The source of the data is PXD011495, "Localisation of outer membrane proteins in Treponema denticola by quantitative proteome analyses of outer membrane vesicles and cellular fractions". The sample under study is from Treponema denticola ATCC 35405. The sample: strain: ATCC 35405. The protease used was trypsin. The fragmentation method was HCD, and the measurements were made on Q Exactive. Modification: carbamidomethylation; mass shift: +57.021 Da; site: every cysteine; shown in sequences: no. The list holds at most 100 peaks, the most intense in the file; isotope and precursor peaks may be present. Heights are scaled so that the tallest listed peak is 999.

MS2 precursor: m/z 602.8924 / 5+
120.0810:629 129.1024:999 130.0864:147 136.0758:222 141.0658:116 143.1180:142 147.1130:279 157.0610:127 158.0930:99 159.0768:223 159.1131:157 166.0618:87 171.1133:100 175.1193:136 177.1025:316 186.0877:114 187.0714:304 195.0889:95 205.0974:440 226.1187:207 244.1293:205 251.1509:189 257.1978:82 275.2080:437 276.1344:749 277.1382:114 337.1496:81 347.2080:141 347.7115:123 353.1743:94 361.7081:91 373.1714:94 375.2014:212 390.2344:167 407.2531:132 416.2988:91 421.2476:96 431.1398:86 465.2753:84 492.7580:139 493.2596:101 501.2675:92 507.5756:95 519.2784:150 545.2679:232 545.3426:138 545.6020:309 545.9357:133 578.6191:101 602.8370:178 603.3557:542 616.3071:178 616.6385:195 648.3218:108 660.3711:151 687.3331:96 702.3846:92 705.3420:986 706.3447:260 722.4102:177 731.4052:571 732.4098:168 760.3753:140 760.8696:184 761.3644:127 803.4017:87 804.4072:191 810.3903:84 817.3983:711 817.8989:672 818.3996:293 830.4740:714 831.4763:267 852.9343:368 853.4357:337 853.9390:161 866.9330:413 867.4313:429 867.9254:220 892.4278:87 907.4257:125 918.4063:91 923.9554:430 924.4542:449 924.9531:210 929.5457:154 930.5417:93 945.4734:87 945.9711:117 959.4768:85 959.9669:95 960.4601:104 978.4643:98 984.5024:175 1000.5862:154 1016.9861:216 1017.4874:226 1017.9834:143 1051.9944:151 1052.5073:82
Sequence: LHRPAFFDTYRDNVNADSSVGEEDKK
Probability: 99%
Modifications: none
Formula: C130H196N38O45
Theoretical neutral mass: 3009.4217 Da
Precursor mass error: +1.3 ppm
Bond coverage: 17 of 25
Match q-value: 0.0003
Neutral mass: 3009.426 Da
Order taken from the database: L1-H2, P4-F6, F7-D8, T9-D12
Peak labels:
imm. F: 120.0810
y1-H2O: 129.1024
y1-NH3: 130.0864
imm. Y: 136.0758
y1: 147.1130
int NA-CO: 158.0930
int AD-CO: 159.0768
int NA: 186.0877
int AD: 187.0714
int DK: 244.1293
b2: 251.1509
y2-H2O: 257.1978
y2: 275.2080
y6 2+: 353.1743
b6 2+: 361.7081
int EDK: 373.1714
y3: 390.2344
b3: 407.2531
int GEED: 431.1398
b8 2+: 492.7580
b8 2+ M+1: 493.2596
y4-H2O: 501.2675
y4: 519.2784
b13 3+: 545.2679
b13 3+ M+1: 545.6020
b13 3+ M+2: 545.9357
b15 3+: 616.3071
b15 3+ M+1: 616.6385
y5: 648.3218
y6-H2O: 687.3331
y6: 705.3420
y6 M+1: 706.3447
b6: 722.4102
b12 2+: 760.3753
y7: 804.4072
b13 2+: 817.3983
b13 2+ M+1: 817.8989
b13 2+ M+2: 818.3996
b14 2+: 866.9330
b14 2+ M+1: 867.4313
b14 2+ M+2: 867.9254
b15 2+: 923.9554
b15 2+ M+1: 924.4542
b15 2+ M+2: 924.9531
b16 2+: 959.4768
b8: 984.5024
b17 2+: 1016.9861
b17 2+ M+1: 1017.4874
b17 2+ M+2: 1017.9834
b18-NH3 2+: 1051.9944